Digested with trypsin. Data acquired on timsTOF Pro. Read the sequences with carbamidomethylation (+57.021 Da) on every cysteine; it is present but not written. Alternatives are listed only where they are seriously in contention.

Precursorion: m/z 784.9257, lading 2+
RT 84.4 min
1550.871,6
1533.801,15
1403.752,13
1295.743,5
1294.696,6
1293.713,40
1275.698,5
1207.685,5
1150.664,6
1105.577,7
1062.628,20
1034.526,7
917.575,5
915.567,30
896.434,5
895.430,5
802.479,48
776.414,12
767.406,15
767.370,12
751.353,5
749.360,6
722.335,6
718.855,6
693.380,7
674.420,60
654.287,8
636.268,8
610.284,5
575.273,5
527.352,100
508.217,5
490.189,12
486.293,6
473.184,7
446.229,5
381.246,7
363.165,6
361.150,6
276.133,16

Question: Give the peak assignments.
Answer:
527.352  y5
674.420  y6 +F
802.479  y7 +Q
915.567  y8 +I
1062.628  y9 +F
1293.713  y12 +SGS
276.133  b2 +FQ
363.165  b3 +S
654.287  b6 +GSF
767.370  b7 +I
895.430  b8 +Q
1275.698  y12-H2O
1403.752  y13-H2O
490.189  b5-NH3
636.268  b6-H2O
749.360  b7-H2O
776.414  precursor-NH3++
381.246  int(PGLL)
896.434  b8 M+1

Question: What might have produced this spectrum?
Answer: FQSGSFIQFPGLLK (very strong)

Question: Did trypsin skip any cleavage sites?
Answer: No site was missed.

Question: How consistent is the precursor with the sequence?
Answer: The calculated m/z comes out at 784.9272, for an error of -1.9 ppm.

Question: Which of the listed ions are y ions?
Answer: y5, y6, y7, y8, y9 and y12.